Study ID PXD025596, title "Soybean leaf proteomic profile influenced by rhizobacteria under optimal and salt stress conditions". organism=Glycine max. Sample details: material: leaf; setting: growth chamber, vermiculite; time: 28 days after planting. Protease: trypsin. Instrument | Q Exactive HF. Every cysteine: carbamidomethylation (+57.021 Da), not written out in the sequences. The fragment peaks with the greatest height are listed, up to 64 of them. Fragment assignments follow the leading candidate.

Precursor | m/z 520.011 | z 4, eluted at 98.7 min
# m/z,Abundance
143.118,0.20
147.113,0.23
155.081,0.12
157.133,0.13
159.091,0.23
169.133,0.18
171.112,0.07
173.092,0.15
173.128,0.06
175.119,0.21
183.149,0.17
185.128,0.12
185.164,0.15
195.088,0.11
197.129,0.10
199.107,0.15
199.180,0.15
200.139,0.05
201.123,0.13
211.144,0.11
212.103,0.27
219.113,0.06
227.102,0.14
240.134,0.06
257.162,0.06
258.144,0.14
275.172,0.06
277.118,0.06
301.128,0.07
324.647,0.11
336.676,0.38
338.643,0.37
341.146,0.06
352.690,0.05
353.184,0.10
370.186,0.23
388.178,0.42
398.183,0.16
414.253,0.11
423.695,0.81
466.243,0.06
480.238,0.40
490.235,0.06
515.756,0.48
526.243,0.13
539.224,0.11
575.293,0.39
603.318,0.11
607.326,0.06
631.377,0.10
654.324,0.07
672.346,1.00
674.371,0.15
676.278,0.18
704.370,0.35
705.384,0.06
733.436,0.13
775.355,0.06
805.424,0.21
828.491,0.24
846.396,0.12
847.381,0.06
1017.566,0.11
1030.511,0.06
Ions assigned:
mz,ion
672.346,y6
423.695,b9++
515.756,b11++
388.178,b8++
480.238,b10++
575.293,y5
336.676,y6++
338.643,b7++
212.103,internal-PGG
147.113,y1
159.091,imm W
143.118,internal-VA-CO
169.133,internal-VP-CO
676.278,b7
398.183,internal-PGGW
258.144,y2-NH3
157.133,internal-AI-CO
526.243,internal-PGGWQ
155.081,internal-PG
185.128,internal-AI
539.224,b6
195.088,b2
197.129,internal-VP
301.128,internal-GGW
171.112,internal-VA
277.118,internal-FE
1030.511,b11
257.162,y2-H2O
607.326,y11-H2O++
275.172,y2
219.113,internal-AF
775.355,b8
Top candidate: HGEGGTHVAIAFEVPGGWQK
ID confidence: very strong
Could also be: -
PTMs: none
Intensity explained: 64%
Backbone bonds with an ion: 11 of 19
Precursor neutral mass: 2076.015 Da
Order not fixed by the main ion series: H1-G2, E3-T6, F12-V14, G16-W18